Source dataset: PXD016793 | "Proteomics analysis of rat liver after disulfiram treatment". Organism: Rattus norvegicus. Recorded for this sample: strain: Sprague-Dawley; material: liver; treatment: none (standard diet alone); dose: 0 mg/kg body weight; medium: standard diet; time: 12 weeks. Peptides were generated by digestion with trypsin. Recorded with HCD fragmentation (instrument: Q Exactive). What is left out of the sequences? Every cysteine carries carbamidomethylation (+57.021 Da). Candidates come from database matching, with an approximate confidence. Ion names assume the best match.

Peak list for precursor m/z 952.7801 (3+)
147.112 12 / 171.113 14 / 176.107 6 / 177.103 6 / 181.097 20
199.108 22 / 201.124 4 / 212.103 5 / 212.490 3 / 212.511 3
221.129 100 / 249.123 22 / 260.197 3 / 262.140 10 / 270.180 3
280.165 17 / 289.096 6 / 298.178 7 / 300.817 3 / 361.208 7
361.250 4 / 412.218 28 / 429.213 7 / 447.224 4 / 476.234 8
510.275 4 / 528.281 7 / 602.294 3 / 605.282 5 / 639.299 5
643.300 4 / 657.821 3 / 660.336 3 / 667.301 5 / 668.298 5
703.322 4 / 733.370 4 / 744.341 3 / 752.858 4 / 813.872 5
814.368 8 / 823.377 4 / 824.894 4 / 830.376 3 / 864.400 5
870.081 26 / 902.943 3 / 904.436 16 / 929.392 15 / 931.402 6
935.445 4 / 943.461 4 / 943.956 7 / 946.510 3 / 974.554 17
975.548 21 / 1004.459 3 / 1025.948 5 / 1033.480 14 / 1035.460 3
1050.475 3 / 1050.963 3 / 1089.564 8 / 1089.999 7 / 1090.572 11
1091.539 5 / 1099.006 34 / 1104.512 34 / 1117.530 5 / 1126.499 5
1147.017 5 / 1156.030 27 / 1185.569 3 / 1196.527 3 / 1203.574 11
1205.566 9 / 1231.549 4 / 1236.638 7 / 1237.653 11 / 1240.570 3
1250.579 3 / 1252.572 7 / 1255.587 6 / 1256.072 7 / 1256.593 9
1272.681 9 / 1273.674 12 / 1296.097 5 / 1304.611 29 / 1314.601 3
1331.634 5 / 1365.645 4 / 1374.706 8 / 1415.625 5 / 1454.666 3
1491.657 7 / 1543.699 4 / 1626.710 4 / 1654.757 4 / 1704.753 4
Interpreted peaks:
y_1 147.112
y_2 262.140
y_3 361.208
y_4 476.234
y_5 605.282
y_6 733.370
y_8 904.436
y_9 1033.480
y_10 1104.512
y_11 1203.574
y_11(2+) 602.294
y_12 1331.634
y_13 1491.657
y_19(2+) 1050.475
y_20(2+) 1099.006
y_21(2+) 1156.030
y_22(2+) 1205.566
y_23(2+) 1256.072
y_24(2+) 1304.611
y_24(3+) 870.081
b_2 249.123
b_4 447.224
b_6 660.336
b_12 1252.572
b_13 1365.645
y_7-NH3 830.376
y_11-H2O 1185.569
y_12-NH3 1314.601
y_12-NH3(2+) 657.821
y_20-H2O(2+) 1089.999
y_21-H2O(2+) 1147.017
y_24-NH3(2+) 1296.097
b_4-H2O 429.213
b_5-H2O 528.281
b_6-NH3 643.300
b_21-H2O(2+) 1117.530
a_2 221.129
VA internal 171.113
PT-H2O internal 181.097
PT internal 199.108
TV internal 201.124
NP internal 212.103
PTV-H2O internal 280.165
CQ internal 289.096
PTV internal 298.178
PTVN internal 412.218
Leading candidate: TFPTVNPSTGEVICQVAEGNKEDVDK with a sodium ion in place of a proton (+21.982 Da) (unlocalised)
Probability correct: 0.90
Source protein: Aldehyde dehydrogenase, mitochondrial (Aldh2, P11884) | Residues: 55-80